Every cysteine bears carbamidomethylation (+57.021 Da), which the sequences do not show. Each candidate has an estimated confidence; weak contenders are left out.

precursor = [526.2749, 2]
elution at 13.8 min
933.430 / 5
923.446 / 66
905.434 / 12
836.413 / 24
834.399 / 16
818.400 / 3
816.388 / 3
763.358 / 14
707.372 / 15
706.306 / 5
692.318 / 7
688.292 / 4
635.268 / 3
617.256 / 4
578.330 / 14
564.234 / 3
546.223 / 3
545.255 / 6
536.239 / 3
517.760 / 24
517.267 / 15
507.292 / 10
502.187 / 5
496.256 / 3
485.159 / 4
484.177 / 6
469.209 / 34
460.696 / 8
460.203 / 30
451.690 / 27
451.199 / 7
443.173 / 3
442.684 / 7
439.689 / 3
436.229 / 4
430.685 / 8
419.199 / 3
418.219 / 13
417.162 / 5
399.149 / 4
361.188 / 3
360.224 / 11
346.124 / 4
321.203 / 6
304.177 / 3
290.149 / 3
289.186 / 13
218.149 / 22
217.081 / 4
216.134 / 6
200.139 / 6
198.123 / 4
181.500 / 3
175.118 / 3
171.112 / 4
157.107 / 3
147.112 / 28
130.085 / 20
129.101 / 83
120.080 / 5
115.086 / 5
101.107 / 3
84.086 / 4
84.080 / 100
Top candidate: KSEEAFAAAK
Reliability: firm
Other contenders: nothing close
PTMs: none | Share of listed intensity explained: 71% | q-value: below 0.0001 | From protein: glutamate-1-semialdehyde 2,1-aminomutase (KIW84_050033, A0A9D4WIQ7) | Residues: 53-62 | Precursor neutral mass: 1050.535 Da | Order not shown by the fragments: none
Peak annotations: 147.112 (y1 +K) | 218.149 (y2 +A) | 289.186 (y3 +A) | 360.224 (y4 +A) | 507.292 (y5 +F) | 578.330 (y6 +A) | 707.372 (y7 +E) | 836.413 (y8 +E) | 923.446 (y9 +S) | 216.134 (b2 +KS) | 545.255 (b5 +EEA) | 692.318 (b6 +F) | 763.358 (b7 +A) | 834.399 (b8 +A) | 905.434 (b9 +A) | 129.101 (y1-H2O) | 130.085 (y1-NH3) | 200.139 (y2-H2O) | 818.400 (y8-H2O) | 198.123 (b2-H2O) | 816.388 (b8-H2O) | 101.107 (a1) | 517.267 (precursor-H2O++) | 517.760 (precursor-NH3++) | 217.081 (int. SE) | 290.149 (int. AFA) | 346.124 (int. SEE) | 361.188 (int. AFAA) | 417.162 (int. SEEA) | 84.080 (imm K-NH3) | 120.080 (imm F)

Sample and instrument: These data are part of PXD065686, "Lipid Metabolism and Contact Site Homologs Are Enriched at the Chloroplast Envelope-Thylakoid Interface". Organism of origin: Lathyrus oleraceus. Sample details: material: chloroplast membrane fraction; extract: sucrose gradient membrane fraction, in-gel tryptic digest. Protease: trypsin. The experiment used Orbitrap Eclipse as its mass spectrometer.